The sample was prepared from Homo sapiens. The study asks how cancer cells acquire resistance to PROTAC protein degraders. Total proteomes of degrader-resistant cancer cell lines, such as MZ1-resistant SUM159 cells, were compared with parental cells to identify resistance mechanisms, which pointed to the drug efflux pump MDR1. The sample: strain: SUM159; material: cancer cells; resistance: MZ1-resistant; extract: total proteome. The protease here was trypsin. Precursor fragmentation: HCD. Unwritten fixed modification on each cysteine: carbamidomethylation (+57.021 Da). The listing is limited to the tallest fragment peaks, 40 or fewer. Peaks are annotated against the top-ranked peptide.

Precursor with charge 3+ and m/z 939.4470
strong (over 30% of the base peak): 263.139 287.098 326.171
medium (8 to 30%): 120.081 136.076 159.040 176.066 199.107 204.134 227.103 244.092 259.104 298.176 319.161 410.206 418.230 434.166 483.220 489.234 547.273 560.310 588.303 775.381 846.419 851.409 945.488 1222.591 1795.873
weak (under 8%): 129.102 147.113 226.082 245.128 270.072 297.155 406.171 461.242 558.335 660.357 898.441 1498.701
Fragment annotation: 147.113: y1, 204.134: y2, 319.161: y3, 418.230: y4, 547.273: y5, 660.357: y6, 775.381: y7, 846.419: y8, 945.488: y9, 1222.591: y11, 1498.701: y13, 1795.873: y16, 898.441: y16++, 159.040: b1, 287.098: b2, 434.166: b3, 129.102: y1-H2O, 270.072: b2-NH3, 259.104: a2, 406.171: a3, 199.107: PT internal, 226.082: EN-H2O internal, 227.103: PE internal, 244.092: EN internal, 245.128: FP internal, 263.139: VY internal, 298.176: VPT internal, 326.171: PEV internal, 461.242: YVPT internal, 489.234: PEVY internal, 588.303: PEVYV internal, 120.081: F immonium, 136.076: Y immonium
Leading candidate: (+43.01)-DQFPEVYVPTVFENYVADIEVDGK - 90%
Modified residues: carbamylation on the N-terminus; Calculated mass: 2815.3229 Da; Precursor mass error: -1.3 ppm; Bond coverage: 15 of 23; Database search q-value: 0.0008; Order not fixed by the main ion series: P4-V8, P9-V11, F12-E13, N14-Y15